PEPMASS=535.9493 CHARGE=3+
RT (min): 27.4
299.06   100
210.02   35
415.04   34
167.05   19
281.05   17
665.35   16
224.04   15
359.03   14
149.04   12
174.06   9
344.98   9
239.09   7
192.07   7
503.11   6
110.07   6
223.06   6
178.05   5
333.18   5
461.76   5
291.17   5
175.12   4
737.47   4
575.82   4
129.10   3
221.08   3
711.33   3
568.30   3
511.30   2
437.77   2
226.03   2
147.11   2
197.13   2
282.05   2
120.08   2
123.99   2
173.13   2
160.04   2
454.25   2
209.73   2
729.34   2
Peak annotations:
- 175.12: y1 +R
- 454.25: y4 +AAH
- 568.30: y5 +N
- 665.35: y6 +P
- 333.18: y6^2+
- 729.34: b6
- 711.33: b6-H2O
- 110.07: immonium H
Call: QLQTEEIVPNAAHR 90%
Modifications: none | Elemental formula: C68H112N22O23 | Mass error: -0.6 ppm | Backbone bonds with an ion: 5 of 13 | Observed mass: 1604.826 Da | Order not shown by the fragments: Q1-E6, I7-V8, A11-H13

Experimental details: Protease used: trypsin. Instrument of acquisition: Q Exactive HF.